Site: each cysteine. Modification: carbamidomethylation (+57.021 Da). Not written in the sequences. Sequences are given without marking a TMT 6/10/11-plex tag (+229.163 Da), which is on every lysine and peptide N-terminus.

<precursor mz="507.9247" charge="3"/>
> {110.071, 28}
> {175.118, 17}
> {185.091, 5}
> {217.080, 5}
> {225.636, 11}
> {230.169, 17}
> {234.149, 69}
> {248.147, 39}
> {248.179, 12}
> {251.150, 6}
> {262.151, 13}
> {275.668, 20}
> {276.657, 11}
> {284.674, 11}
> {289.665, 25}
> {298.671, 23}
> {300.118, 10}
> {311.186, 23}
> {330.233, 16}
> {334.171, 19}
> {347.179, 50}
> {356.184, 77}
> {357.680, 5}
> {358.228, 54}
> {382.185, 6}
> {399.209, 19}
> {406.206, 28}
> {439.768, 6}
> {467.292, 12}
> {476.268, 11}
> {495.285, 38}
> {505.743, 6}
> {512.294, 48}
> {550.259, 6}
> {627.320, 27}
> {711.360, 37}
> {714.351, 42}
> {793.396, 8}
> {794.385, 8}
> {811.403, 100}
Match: QHTDPSDLHSR 0.99
Modified residues: only the fixed ones
Precursor mass error: -0.8 ppm
Matched intensity: 80%
Bond coverage: 10 of 10
Observed mass: 1520.752 Da
Assignments: 110.071 [immonium H], 175.118 [y1+], 185.091 [int PS], 217.080 [int TD], 230.169 [intact tag], 248.147 [b2++], 251.150 [int LH], 262.151 [y2+], 289.665 [b3-H2O++], 298.671 [b3++], 300.118 [int DPS], 330.233 [a1+], 347.179 [b4-H2O++], 356.184 [b4++], 357.680 [y6++], 358.228 [b1+], 382.185 [y3-NH3+], 399.209 [y3+], 406.206 [y7++], 467.292 [a2+], 495.285 [b2+], 505.743 [b7++], 512.294 [y4+], 550.259 [int PSDLH], 627.320 [y5+], 711.360 [b4+], 714.351 [y6+], 793.396 [y7-H2O+], 794.385 [y7-NH3+], 811.403 [y7+]

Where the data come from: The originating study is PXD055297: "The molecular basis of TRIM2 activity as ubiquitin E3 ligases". Organisms in this study: Homo sapiens and Mus musculus. Recorded for this sample: method: TMT isobaric labelling, high pH reversed-phase fractionation, nanoLC-MS/MS DDA; fraction: fraction 3. The peptides result from digestion with trypsin. Fragmentation method: HCD.